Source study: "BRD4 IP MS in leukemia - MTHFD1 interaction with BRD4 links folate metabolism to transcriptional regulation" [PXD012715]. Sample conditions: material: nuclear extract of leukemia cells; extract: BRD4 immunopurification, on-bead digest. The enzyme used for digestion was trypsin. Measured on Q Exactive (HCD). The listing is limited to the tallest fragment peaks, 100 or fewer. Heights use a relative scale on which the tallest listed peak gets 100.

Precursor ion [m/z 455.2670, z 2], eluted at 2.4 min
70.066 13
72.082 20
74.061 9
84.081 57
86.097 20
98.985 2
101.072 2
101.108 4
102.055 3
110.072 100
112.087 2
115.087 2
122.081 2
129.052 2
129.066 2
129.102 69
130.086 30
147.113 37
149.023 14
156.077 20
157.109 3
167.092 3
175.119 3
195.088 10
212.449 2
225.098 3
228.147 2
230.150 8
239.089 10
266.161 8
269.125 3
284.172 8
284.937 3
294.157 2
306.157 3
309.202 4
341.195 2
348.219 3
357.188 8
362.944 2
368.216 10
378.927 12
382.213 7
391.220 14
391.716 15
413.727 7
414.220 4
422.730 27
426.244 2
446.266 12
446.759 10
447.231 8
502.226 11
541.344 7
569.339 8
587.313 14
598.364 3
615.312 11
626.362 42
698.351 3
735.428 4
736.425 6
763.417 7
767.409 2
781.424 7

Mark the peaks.
H immonium: 110.072
y1-18: 129.102
K-17 immonium: 84.081
b6: 626.362
y1: 147.113
y1-17: 130.086
V immonium: 72.082
L/I immonium: 86.097
precursor-18(2+): 446.266
precursor-17(2+): 446.759
internal-GH: 195.088
y7-18(2+): 368.216
b5: 569.339
b3: 357.188
y2: 284.172
y2-18: 266.161
b7: 763.417
b7(2+): 382.213
a5: 541.344
a7: 735.428
K immonium: 101.108
a6: 598.364
internal-GH-28: 167.092
E immonium: 102.055
y3: 341.195
R-17 immonium: 112.087
b2: 228.147

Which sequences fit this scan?
RAEVLGHK
Reliability: secure